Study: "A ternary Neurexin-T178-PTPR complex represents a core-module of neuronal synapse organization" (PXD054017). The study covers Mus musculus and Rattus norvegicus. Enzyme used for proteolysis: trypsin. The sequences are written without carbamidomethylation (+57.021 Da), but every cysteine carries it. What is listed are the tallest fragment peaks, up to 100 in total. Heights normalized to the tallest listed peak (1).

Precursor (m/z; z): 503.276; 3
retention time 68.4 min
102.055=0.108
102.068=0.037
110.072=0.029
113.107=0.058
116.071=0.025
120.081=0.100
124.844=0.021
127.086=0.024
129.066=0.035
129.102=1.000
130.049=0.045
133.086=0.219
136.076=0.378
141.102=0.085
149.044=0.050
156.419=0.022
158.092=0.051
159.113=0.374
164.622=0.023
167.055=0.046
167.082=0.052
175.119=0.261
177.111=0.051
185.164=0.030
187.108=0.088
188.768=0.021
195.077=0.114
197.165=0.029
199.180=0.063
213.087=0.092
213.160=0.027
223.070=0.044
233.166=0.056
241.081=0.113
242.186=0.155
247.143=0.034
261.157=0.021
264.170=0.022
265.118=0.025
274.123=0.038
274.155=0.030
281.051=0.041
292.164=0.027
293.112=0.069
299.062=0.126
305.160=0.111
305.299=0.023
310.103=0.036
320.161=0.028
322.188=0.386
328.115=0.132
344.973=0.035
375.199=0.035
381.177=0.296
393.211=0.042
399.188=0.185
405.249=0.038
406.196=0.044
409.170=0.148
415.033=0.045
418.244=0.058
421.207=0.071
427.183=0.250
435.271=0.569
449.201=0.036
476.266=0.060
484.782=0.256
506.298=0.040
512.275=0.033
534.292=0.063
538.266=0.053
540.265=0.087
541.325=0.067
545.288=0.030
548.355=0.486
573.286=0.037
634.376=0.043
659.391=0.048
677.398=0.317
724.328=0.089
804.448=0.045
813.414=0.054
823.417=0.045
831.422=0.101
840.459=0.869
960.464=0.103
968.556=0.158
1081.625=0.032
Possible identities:
1) [Gln->pyro-Glu]-QESVIKYELLFR [confident]
Modified residues: cyclisation to pyroglutamate on the N-terminus
Molecular formula: C71H110N16O20
Residues whose order the peaks leave open: Q1-E2
Ions assigned: E immonium = 102.055; F immonium = 120.081; Y immonium = 136.076; y1-NH3+ = 158.092; int SV-CO = 159.113; y1+ = 175.119; int VI-CO = 185.164; int SV = 187.108; a2+ = 213.087; int VI = 213.160; b2-H2O+ = 223.070; b2+ = 241.081; int IK = 242.186; int KY-CO = 264.170; int YE-CO = 265.118; int KY = 292.164; int YE = 293.112; y2-NH3+ = 305.160; b3-H2O+ = 310.103; y2+ = 322.188; b3+ = 328.115; a4+ = 399.188; int IKY = 405.249; int YEL = 406.196; b4-H2O+ = 409.170; y3-NH3+ = 418.244; int KYE = 421.207; b4+ = 427.183; y3+ = 435.271; y7-NH3++ = 476.266; y7++ = 484.782; int IKYE = 534.292; b5+ = 540.265; y8++ = 541.325; y4+ = 548.355; y10++ = 634.376; y5-H2O+ = 659.391; y5+ = 677.398; b7-H2O+ = 813.414; b7+ = 831.422; y6+ = 840.459; b8+ = 960.464; y7+ = 968.556